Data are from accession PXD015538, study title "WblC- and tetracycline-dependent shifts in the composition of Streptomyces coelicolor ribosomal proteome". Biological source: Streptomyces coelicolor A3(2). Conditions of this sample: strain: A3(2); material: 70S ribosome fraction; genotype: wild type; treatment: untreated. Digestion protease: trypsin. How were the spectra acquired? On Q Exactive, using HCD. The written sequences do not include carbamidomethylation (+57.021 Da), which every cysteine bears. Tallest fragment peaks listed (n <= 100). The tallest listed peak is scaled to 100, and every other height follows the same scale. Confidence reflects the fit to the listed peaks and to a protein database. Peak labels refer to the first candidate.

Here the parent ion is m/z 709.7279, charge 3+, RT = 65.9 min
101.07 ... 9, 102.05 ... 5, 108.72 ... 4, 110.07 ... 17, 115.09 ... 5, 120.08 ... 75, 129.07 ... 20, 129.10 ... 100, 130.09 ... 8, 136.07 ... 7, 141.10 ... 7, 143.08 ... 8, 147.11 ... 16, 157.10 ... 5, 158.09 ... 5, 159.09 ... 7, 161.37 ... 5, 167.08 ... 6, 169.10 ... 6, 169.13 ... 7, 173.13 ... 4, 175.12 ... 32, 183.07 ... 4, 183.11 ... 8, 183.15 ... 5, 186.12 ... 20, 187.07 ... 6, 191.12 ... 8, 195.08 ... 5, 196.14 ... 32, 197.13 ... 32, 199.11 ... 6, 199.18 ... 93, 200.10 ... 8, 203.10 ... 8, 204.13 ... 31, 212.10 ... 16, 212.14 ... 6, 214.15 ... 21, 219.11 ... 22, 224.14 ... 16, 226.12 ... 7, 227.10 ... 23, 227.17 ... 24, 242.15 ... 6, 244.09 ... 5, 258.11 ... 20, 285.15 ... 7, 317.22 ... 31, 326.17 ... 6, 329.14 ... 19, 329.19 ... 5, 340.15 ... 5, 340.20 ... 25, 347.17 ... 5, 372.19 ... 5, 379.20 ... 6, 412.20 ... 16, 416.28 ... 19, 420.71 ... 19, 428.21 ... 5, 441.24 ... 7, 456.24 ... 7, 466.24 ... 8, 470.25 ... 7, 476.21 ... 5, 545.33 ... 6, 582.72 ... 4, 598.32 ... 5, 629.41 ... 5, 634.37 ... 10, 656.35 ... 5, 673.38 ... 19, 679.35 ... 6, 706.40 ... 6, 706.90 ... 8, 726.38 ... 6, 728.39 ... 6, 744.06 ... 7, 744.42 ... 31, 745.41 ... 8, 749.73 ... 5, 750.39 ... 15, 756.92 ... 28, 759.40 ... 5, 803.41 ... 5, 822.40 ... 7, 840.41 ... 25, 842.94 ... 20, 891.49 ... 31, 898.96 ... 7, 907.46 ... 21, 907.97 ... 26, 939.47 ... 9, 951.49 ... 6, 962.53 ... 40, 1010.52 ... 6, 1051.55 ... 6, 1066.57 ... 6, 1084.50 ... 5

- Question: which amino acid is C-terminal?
  That is lysine (K).

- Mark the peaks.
  y1-H2O = 129.10; a2 = 199.18; immonium F = 120.08; y9 = 962.53; y2 = 204.13; y3 = 317.22; y8 = 891.49; y7 = 744.42; int. PNK = 340.20; b2 = 227.17; y2-H2O = 186.12; y4 = 416.28; y6 = 673.38; int. AQE = 329.14; y1 = 147.11; immonium Q = 101.07; y1-NH3 = 130.09; int. NVA = 285.15; int. PNKT = 441.24; y5 = 545.33; int. AQEV = 428.21; int. FAQ = 347.17; int. FAQE = 476.21; immonium E = 102.05

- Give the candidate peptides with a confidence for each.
  LLPNKTVGENVAFAQEVIGK
Probability: 99%

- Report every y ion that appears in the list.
  y1, y2, y3, y4, y5, y6, y7, y8 and y9.